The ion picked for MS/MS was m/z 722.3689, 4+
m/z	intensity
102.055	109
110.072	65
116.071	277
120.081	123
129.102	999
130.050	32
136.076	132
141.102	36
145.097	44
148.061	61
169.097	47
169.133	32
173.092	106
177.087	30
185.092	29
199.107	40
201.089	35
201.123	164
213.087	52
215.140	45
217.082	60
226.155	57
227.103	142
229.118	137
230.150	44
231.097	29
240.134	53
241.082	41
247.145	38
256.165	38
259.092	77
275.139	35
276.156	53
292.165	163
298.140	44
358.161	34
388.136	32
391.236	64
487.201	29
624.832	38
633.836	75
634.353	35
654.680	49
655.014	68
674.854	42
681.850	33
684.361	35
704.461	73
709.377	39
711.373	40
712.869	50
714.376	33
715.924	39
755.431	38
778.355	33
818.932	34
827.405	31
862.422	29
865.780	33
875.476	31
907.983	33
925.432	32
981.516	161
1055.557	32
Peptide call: YKVEEEFPDLSKHNNHMAKVLTKE
Estimated probability: 0.90
Elemental formula: C128H200N34O40S
Source protein: creatine kinase (C7ASM1)
Location: 14-37
Neutral mass: 2885.446 Da
Residues the ladder does not order: Y1-K2, P8-D9, S11-K12, H13-T22
Fragment matches: [(102.055, "imm E"), (110.072, "imm H"), (120.081, "imm F"), (130.050, "y1-H2O"), (136.076, "imm Y"), (148.061, "y1"), (275.139, "b2-NH3"), (276.156, "y2"), (292.165, "b2"), (358.161, "int(VEE)"), (388.136, "int(EEE)"), (391.236, "b3"), (487.201, "int(VEEE)"), (633.836, "y11-H2O(2+)"), (654.680, "y17(3+)"), (655.014, "y17(3+) iso1"), (711.373, "y12(2+)"), (778.355, "b6"), (818.932, "y14(2+)"), (875.476, "y15(2+)"), (925.432, "b7"), (981.516, "y17(2+)")]

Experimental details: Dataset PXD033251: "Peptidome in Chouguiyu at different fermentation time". The sample was taken from Siniperca chuatsi. The study profiles the peptidome of Chouguiyu, a traditional fermented mandarin fish, after 0, 4 and 8 days of fermentation, with three samples per time point. It aims to identify ACE inhibitory peptides, their precursor proteins, and the microbes whose proteases may form them. Experimental condition: material: fermented fish (Chouguiyu); treatment: spontaneous fermentation; time: 8 days fermentation; extract: peptide extract (0.01 M HCl, ethanol deproteinised). Enzyme: none (no digestion step). Instrument used: Q Exactive HF. Fragmentation used: HCD.